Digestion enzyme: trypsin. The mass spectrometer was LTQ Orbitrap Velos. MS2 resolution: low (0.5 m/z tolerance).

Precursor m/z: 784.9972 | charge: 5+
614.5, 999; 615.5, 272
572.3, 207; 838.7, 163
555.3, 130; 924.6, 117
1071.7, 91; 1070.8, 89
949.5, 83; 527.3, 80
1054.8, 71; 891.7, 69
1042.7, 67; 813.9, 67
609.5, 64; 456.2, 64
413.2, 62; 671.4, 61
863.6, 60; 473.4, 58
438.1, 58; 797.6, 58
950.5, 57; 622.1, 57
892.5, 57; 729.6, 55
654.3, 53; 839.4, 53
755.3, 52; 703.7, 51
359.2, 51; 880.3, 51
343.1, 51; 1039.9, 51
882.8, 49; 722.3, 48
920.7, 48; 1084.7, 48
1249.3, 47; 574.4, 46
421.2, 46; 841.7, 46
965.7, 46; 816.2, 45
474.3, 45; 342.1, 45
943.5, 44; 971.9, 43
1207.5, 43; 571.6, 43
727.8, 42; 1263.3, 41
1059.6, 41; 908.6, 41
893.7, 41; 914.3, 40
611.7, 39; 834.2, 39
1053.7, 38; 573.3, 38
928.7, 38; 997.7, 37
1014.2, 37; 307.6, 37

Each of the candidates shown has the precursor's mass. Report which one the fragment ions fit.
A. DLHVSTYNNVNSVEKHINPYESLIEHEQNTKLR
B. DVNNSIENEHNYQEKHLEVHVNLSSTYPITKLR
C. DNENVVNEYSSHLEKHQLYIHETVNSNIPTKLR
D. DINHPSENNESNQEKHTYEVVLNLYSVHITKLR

C (DNENVVNEYSSHLEKHQLYIHETVNSNIPTKLR). The b and y ions that match come to 11 for A, 4 for B, 22 for C and 5 for D.

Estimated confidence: confident, 99%
Peaks accounted for: b3 = 359.2, b4 = 473.4, b5-NH3 = 555.3, b5 = 572.3, b5 M+1 = 573.3, y5 = 614.5, y5 M+1 = 615.5, b6 = 671.4, y7 = 841.7, y8 = 928.7, y9 = 1042.7